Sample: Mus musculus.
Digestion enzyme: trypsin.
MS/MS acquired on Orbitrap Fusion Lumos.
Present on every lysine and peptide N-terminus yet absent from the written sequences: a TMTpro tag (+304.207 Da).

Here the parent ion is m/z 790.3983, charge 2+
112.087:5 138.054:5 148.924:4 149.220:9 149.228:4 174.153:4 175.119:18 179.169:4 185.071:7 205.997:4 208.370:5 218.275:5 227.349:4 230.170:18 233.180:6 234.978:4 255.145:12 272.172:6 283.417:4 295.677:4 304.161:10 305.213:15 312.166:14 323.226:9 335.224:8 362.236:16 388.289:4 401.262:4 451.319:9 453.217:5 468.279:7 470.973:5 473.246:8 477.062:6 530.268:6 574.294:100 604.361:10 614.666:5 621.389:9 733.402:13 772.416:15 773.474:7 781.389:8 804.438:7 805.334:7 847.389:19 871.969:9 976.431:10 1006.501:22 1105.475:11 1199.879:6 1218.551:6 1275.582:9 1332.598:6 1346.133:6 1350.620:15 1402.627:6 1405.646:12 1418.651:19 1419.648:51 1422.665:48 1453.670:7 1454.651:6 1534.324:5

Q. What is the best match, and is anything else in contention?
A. GLEEASDTGSGPR (confidence 99%)

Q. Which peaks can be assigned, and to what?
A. y(1) = 175.119, y(2) = 272.172, y(5) = 473.246, y(6) = 574.294, y(9) = 847.389, y(10) = 976.431, y(11) = 1105.475, y(12) = 1218.551, b(1) = 362.236, b(3) = 604.361, b(4) = 733.402, b(5) = 804.438, b(7) = 1006.501, y(2)-17 = 255.145, y(3)-17 = 312.166, parent-18^2+ = 781.389, imm(R-17) = 112.087, cleaved tag = 305.213

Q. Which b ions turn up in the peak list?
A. b1, b3, b4, b5 and b7.

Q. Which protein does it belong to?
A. Laminin subunit alpha-3 (Lama3, Q61789), residues 1632 to 1644.

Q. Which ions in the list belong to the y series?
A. y1, y2, y5, y6, y9, y10, y11 and y12.

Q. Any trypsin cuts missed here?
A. No missed cleavages.